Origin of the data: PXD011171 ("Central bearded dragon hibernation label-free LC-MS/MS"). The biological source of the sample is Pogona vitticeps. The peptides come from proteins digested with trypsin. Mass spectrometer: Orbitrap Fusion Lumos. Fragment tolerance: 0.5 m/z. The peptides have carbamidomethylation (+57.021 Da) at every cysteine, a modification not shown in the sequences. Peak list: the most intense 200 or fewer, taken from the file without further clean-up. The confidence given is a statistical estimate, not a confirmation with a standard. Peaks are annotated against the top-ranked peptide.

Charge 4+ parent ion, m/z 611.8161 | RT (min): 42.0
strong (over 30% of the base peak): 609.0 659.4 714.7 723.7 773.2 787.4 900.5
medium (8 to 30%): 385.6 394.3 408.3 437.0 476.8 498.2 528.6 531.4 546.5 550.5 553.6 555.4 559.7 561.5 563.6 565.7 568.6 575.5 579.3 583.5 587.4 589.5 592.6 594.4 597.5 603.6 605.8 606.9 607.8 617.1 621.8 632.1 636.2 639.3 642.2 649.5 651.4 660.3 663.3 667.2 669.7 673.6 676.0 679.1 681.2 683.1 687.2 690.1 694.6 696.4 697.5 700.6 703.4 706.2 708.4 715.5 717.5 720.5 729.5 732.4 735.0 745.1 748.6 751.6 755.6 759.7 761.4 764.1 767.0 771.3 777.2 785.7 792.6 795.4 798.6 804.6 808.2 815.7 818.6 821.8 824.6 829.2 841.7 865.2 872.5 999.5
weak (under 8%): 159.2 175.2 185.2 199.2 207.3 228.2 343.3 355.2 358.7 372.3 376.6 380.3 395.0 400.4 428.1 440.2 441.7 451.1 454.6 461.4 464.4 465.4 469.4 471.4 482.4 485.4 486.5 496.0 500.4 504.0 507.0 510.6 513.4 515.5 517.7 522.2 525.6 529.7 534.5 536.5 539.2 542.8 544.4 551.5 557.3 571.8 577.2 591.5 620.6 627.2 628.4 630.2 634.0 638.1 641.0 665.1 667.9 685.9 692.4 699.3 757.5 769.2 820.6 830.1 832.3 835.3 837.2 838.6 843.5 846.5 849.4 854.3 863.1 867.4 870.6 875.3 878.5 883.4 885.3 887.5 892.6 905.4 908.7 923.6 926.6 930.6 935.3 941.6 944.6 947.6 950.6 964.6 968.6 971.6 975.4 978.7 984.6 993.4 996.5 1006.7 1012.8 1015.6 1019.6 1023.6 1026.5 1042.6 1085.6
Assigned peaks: 1042.6 -> y9, 609.0 -> y11(2+), 659.4 -> y12(2+), 723.7 -> y13(2+), 773.2 -> y14(2+), 865.2 -> y16(2+), 531.4 -> b5, 787.4 -> b8, 900.5 -> b9, 999.5 -> b10, 815.7 -> b16(2+) or y7
Sequences that fit:
  SSRAEGQALVQTSSNIPANRAMR | 99%
Modifications: none; Chemical formula: C98H170N36O35S; Intensity explained: 19%